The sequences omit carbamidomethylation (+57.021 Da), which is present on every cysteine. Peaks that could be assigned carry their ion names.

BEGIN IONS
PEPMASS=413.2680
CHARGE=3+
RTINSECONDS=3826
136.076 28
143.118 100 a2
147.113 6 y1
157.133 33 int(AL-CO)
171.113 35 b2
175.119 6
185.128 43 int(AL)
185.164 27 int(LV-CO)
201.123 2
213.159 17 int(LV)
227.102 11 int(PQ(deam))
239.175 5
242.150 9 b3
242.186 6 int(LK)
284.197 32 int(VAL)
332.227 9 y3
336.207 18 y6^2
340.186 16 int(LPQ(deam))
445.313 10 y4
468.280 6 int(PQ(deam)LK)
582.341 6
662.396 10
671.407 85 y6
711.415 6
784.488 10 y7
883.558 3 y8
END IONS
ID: AVALVLPQ(deam)LKGK (95%)
PTMs: deamidation on Q8
Precursor mass error: +1.3 ppm
Share of listed intensity explained: 88%
Bonds covered: 8 of 11
Order not shown by the fragments: A1-V2, P7-Q8, K10-G11

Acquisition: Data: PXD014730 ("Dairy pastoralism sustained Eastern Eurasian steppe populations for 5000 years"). Sample conditions: organism: Homo sapiens (ancient); material: dental calculus; extract: demineralized, SP3 protein extraction. Digestion enzyme: trypsin. Instrument = Q Exactive.